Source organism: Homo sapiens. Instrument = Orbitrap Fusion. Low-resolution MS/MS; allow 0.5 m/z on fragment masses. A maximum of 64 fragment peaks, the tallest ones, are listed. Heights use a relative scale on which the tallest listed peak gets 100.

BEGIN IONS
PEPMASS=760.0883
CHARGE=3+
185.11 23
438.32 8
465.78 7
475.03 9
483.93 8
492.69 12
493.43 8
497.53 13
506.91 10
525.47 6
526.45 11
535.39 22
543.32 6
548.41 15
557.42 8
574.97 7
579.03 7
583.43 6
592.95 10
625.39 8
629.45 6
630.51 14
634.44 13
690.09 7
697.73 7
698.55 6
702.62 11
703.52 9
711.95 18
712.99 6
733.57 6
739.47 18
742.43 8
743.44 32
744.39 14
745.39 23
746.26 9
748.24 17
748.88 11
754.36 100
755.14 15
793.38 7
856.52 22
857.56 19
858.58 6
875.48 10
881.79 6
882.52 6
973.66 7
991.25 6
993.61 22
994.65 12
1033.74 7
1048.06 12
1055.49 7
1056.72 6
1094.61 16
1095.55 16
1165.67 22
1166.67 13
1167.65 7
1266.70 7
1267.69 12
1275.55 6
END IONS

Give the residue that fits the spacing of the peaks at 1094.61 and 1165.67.
Peak-to-peak difference 71.06; matches alanine (A), residue mass 71.04.

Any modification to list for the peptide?
Yes, it has a heavy SILAC label on R1, a heavy SILAC label on R2 and a heavy SILAC label on R19.

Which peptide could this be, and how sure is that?
R(+10.01)R(+10.01)PIMSNHTATHILNFALR(+10.01)
How sure: firm

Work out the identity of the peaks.
y1 (185.11), b7(2+) (438.32), b12(3+) (475.03), y8(2+) (497.53), b8(2+) or y13(3+) (506.91), b4 (543.32), b9(2+) (557.42), y10(2+) (583.43), b10(2+) (592.95), y12(2+) (702.62), b12(2+) (711.95), y6 (743.44), precursor-18(3+) (754.36), y7 (856.52), b7 (875.48), y17(2+) (973.66), b17(2+) (991.25), y8 (993.61), y8 isotope (994.65), y9 (1094.61), y10 (1165.67), y10 isotope (1166.67), y11 (1266.70), b11-18 (1267.69)

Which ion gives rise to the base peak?
For m/z 754.36, the assignment is precursor-18(3+): the whole peptide after loss of water.